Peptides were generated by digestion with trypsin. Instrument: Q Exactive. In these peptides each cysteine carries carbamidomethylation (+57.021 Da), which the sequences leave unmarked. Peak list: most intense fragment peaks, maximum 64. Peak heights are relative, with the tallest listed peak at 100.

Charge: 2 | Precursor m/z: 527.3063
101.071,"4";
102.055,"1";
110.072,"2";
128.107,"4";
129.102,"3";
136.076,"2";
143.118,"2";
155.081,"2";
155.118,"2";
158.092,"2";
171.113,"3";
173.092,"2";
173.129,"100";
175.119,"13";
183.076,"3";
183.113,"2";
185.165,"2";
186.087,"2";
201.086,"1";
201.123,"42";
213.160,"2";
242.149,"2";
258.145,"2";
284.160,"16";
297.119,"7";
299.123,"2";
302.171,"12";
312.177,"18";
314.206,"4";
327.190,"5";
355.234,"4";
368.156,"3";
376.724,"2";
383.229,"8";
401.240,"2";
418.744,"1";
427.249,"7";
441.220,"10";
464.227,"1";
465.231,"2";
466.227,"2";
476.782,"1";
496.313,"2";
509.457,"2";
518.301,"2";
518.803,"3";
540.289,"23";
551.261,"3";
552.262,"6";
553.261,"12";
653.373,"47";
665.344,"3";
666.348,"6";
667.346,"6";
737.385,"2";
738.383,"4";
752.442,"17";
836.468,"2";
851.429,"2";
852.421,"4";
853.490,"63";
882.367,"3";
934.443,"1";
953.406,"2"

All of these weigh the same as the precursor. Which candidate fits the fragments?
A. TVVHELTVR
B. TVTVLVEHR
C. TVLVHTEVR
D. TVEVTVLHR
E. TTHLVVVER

TVTVLVEHR (B). Matching b and y ions: 5 for A, 14 for B, 6 for C, 6 for D and 2 for E.

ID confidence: almost certain, 99%
Peaks accounted for:
  102.055 immonium E
  110.072 immonium H
  158.092 y1-NH3
  173.129 a2
  175.119 y1
  183.113 b2-H2O
  185.165 int. VL-CO
  201.123 b2
  213.160 int. VL
  284.160 b3-H2O
  302.171 b3
  312.177 y2
  314.206 int. TVL
  327.190 y5^2+
  376.724 y6^2+
  383.229 b4-H2O
  401.240 b4
  427.249 y7^2+
  441.220 y3
  476.782 y8^2+
  496.313 b5-H2O
  518.301 precursor-H2O^2+
  540.289 y4
  653.373 y5
  752.442 y6
  836.468 y7-NH3
  853.490 y7